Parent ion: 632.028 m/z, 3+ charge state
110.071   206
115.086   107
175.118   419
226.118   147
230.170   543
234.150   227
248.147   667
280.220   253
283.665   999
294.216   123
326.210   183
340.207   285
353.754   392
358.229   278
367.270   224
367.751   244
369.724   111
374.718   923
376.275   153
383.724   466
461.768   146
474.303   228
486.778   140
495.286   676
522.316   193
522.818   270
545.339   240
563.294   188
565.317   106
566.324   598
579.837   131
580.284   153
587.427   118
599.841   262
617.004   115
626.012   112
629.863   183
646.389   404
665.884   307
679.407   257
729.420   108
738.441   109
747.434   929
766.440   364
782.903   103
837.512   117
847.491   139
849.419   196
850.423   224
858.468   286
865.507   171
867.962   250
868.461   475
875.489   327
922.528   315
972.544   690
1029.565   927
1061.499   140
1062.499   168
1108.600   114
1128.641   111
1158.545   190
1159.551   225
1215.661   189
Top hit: [TMT6plex]-QHALSVGPQTTALSVR
Reliability: confident, 99%
Calculated mass: 1893.0635 Da
Matched intensity: 67%
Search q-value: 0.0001
Species: Felis catus
Observed mass: 1893.062 Da
Assigned peaks:
175.118,y1
474.303,y4
545.339,y5
646.389,y6
747.434,y7
875.489,y8
972.544,y9
486.778,y9²⁺
1029.565,y10
1128.641,y11
1215.661,y12
358.229,b1
495.286,b2
248.147,b2²⁺
566.324,b3
283.665,b3²⁺
679.407,b4
340.207,b4²⁺
766.440,b5
383.724,b5²⁺
865.507,b6
922.528,b7
461.768,b7²⁺
729.420,y7-H2O
858.468,y8-NH3
374.718,b5-H2O²⁺
847.491,b6-H2O
565.317,b9-H2O²⁺
738.441,a5
837.512,a6
226.118,internal PQ
110.071,imm(H)
230.170,cleaved tag

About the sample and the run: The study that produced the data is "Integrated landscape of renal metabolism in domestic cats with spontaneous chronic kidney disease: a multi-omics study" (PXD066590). This one is from Felis catus. Sample conditions: material: kidney medulla. enzyme=trypsin. Data acquired on Orbitrap Fusion Lumos.